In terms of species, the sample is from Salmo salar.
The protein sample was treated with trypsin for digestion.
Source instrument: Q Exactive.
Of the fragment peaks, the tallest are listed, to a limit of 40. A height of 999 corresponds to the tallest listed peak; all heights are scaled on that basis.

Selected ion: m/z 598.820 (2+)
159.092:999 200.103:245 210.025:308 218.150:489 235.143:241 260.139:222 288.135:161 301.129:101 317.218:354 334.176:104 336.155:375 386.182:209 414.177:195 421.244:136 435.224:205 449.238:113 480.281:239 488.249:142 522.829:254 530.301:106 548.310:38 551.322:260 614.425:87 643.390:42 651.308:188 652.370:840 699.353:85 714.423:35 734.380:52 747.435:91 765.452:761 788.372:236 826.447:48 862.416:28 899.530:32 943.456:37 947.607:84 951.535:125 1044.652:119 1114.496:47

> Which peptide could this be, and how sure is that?
SGTWLTAYVAK (99%)

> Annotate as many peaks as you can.
ion	m/z
y2	218.150
y3	317.218
y4	480.281
y5	551.322
y6	652.370
y7	765.452
y8	951.535
y7-H2O	747.435
b4-H2O	414.177
b7-H2O	699.353
b8-H2O	862.416
internal TW-CO	260.139
internal TW	288.135
internal AYV	334.176
internal TAY	336.155
internal TAYV	435.224
internal LTAY	449.238
imm(W)	159.092

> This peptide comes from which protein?
LOW QUALITY PROTEIN: complement C3 (LOC106586139, A0A1S3PMF1), residues 1060 to 1070.

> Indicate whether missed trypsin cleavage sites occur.
No site was missed.